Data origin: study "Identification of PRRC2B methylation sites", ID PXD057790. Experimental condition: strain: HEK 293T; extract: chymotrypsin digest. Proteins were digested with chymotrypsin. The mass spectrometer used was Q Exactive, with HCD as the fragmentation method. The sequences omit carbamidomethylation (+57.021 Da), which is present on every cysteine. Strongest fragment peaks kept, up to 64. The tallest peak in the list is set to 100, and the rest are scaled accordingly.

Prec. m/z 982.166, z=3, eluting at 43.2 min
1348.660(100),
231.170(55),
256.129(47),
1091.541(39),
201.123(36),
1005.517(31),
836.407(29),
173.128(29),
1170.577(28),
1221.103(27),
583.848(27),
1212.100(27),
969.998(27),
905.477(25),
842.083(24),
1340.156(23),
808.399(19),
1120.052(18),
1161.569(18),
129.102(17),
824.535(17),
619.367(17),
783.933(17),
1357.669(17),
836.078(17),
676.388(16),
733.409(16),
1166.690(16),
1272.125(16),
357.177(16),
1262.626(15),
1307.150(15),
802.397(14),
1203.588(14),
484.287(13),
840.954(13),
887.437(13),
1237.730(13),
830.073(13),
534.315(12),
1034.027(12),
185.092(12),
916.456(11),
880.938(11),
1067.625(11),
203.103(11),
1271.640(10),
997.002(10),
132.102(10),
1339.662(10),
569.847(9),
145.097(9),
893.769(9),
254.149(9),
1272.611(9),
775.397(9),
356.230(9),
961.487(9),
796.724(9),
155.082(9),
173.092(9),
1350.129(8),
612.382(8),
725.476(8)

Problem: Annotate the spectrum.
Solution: y1 (132.102) | y2 (231.170) | b3 (356.230) | b5 (484.287) | b6 (612.382) | b8 (824.535) | b10 (1067.625) | b10^2+ (534.315) | b11 (1166.690) | b11^2+ (583.848) | b12 (1237.730) | b12^2+ (619.367) | b13^2+ (676.388) | b14^2+ (733.409) | b15^2+ (783.933) | b16^2+ (840.954) | b17^2+ (905.477) | b18^2+ (969.998) | b19^2+ (1005.517) | b20^2+ (1034.027) | b21^2+ (1091.541) | b22^2+ (1120.052) | b23^2+ (1170.577) | b24^2+ (1221.103) | b26^2+ (1307.150) | b27^2+ (1357.669) | b18-17^2+ (961.487) | b19-17^2+ (997.002) | b23-18^2+ (1161.569) | b24-18^2+ (1212.100) | b25-18^2+ (1262.626) | b27-18^2+ (1348.660) | internal TA-28 (145.097) | internal TA-18 (155.082) | internal TA (173.092) | internal TV-28 (173.128) | internal TT-18 (185.092) | internal TV (201.123) | internal TT (203.103)

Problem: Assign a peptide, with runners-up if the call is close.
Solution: KNIGAKLVQDVANNTNEEAGDGTTTATVL
Chance of being right: 0.99

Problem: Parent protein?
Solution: 60 kDa heat shock protein, mitochondrial (HSPD1, P10809), residues 91 to 119.